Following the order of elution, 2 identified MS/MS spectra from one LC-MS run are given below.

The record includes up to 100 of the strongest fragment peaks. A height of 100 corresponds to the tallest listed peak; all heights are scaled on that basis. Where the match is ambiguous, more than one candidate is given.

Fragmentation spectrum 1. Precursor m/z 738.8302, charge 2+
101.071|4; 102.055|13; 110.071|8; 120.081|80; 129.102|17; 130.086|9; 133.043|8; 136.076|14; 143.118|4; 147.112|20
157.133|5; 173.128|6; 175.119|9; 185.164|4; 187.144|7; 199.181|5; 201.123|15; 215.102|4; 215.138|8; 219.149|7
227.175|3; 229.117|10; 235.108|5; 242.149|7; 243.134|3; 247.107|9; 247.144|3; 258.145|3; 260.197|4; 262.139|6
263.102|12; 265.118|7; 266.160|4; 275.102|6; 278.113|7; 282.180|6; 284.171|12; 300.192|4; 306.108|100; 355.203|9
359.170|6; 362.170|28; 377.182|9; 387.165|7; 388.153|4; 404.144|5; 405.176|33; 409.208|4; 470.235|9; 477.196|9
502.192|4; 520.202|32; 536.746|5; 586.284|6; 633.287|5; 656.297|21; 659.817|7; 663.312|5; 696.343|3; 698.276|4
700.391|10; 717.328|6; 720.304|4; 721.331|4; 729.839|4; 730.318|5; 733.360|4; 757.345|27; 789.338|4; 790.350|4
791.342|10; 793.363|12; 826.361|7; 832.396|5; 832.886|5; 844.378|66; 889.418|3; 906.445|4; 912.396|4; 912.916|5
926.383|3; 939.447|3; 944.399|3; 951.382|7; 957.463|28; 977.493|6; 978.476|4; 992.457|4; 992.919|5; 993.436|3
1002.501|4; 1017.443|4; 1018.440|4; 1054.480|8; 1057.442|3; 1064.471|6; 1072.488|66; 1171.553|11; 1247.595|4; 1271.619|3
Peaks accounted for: imm E at 102.06; imm H at 110.07; imm F at 120.08; y1-H2O at 129.10; y1-NH3 at 130.09; y1 at 147.11; internal-LS-CO at 173.13; internal-LS at 201.12; internal-VD at 215.10; internal-FV-CO at 219.15; internal-DL at 229.12; internal-FV at 247.14; y2-H2O at 266.16; a2 at 278.11; y2 at 284.17; b2 at 306.11; internal-FVD at 362.17; a3 at 377.18; b3-H2O at 387.17; b3 at 405.18; y4 at 470.24; b4-H2O at 502.19; b4 at 520.20; y10^2 at 536.75; y11^2 at 586.28; b5 at 633.29; y6 at 656.30; y12^2 at 659.82; precursor-NH3^2 at 730.32; y7 at 757.35; y8-H2O at 826.36; y8 at 844.38; y9-H2O at 939.45; y9 at 957.46; y10-H2O at 1054.48; y10 at 1072.49; y11 at 1171.55
Sequences that fit: {"[+43.0058]-DFVDLSTGEDAHK": 0.99}
Calculated monoisotopic mass: 1475.6529 Da
Precursor error: -4.7 ppm
Matched intensity: 67%
Protein's organism: Homo sapiens
Residues the ladder does not order: G8-E9, D10-A11

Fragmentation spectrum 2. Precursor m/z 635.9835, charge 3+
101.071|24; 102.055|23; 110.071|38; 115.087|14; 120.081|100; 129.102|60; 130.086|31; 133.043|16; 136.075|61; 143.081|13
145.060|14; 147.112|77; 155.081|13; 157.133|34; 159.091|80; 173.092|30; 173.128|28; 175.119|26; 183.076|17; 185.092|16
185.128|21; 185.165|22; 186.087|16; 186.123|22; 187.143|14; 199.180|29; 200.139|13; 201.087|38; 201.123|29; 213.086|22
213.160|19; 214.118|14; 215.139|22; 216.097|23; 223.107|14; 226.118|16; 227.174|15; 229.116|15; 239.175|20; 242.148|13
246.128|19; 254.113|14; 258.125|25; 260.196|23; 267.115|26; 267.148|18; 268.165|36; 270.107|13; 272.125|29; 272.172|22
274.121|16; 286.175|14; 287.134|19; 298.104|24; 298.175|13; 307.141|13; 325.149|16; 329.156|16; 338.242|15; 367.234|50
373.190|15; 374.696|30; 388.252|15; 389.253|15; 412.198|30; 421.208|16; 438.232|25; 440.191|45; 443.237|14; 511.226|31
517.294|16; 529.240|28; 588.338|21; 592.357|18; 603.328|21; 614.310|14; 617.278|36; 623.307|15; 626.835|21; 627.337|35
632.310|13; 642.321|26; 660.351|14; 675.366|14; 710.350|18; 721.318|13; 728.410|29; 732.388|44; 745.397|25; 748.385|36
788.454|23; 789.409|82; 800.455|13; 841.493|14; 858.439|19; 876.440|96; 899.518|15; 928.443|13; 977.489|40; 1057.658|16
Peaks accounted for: imm Q at 101.07; a1 at 102.06; y1-H2O at 129.10; y1-NH3 at 130.09; y1 at 147.11; imm W at 159.09; a2 at 173.09; b2-H2O at 183.08; b2 at 201.09; internal-GSA at 216.10; b3-H2O at 254.11; y2 at 260.20; internal-AIT-H2O at 268.17; b3 at 272.13; internal-AIT at 286.18; internal-TNA at 287.13; y3 at 388.25; b4-H2O at 440.19; b5-H2O at 511.23; y4 at 517.29; b5 at 529.24; y5 at 588.34; y13-H2O^2 at 623.31; y13^2 at 632.31; b6 at 642.32; y6 at 675.37; y7 at 732.39; y8 at 789.41; y9 at 876.44; b9 at 928.44; y10 at 977.49
Sequences that fit: {"EAAWAITNATSGGSAEQIK isolated at M+1": 0.90}
Calculated monoisotopic mass: 1903.9276 Da
Matched intensity: 41%
Protein's organism: Homo sapiens
Residues the ladder does not order: E1-A2, W4-A5, T7-A9

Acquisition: Species: Homo sapiens. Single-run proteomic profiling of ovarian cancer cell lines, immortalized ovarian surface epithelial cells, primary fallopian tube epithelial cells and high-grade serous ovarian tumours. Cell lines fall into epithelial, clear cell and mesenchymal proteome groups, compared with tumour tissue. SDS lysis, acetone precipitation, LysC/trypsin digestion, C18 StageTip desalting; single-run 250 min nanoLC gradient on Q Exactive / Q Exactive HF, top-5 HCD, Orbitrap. Sample details: material: cell line; strain: 59M. The sample was digested using trypsin. Fragmentation was done with HCD.